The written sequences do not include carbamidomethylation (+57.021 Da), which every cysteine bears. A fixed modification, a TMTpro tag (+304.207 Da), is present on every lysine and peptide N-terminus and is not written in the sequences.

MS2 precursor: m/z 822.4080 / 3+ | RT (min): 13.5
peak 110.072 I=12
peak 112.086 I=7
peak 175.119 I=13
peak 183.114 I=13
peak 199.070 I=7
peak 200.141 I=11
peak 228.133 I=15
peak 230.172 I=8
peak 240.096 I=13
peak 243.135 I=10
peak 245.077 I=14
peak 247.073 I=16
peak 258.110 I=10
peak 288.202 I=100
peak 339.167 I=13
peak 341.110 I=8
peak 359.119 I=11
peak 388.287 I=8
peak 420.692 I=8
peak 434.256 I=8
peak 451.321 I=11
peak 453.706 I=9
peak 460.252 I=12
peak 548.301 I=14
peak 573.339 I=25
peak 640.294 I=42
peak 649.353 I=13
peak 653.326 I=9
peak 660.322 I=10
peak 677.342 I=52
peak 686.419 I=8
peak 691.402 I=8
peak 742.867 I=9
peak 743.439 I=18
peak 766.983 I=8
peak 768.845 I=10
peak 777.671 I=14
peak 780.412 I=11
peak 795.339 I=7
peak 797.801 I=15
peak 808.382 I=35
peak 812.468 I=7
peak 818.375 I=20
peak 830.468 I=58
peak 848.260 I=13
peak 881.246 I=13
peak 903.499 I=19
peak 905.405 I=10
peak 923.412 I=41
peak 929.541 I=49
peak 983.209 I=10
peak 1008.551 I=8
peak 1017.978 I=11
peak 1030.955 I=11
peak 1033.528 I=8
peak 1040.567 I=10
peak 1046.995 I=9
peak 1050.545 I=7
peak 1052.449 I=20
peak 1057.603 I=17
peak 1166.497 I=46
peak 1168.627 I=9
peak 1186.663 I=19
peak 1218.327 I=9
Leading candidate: ENEMDENLEQVSGIIGN[+0.9840]LR
P(correct): 0.99
Other possibilities: none
Modifications: deamidation on N17; Theoretical neutral mass: 2464.2076 Da; Source protein: Synaptosomal-associated protein 25 (SNAP25, P60880); Protein positions: 143-161; Protein's organism: Homo sapiens; Observed mass: 2464.202 Da; Order not shown by the fragments: L8-E9, G16-N17
Interpreted peaks: 288.202 y2, 830.468 y8, 677.342 b3, 929.541 y9, 1166.497 b7, 923.412 b5, 808.382 b4, 573.339 y5, 1052.449 b6, 743.439 y7, 1057.603 y10, 247.073 internal MD, 228.133 internal NL, 548.301 b2, 245.077 internal DE, 240.096 internal EQ-18, 175.119 y1, 649.353 a3, 460.252 y4, 359.119 internal DEN, 200.141 internal NL-28, 905.405 b5-18, 1040.567 y10-17, 243.135 internal LE, 258.110 internal EQ, 660.322 b3-17, 1168.627 y11-18, 434.256 b1, 341.110 internal DEN-18, 686.419 y6, 112.086 imm. R-17, 812.468 y8-18

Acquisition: The biological material was derived from Homo sapiens. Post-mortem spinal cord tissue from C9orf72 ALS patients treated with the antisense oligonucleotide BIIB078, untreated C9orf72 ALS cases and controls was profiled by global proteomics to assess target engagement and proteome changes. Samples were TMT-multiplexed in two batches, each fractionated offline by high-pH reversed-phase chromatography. The protease used was trypsin. The instrument in this experiment was Orbitrap Astral; ions were fragmented by HCD.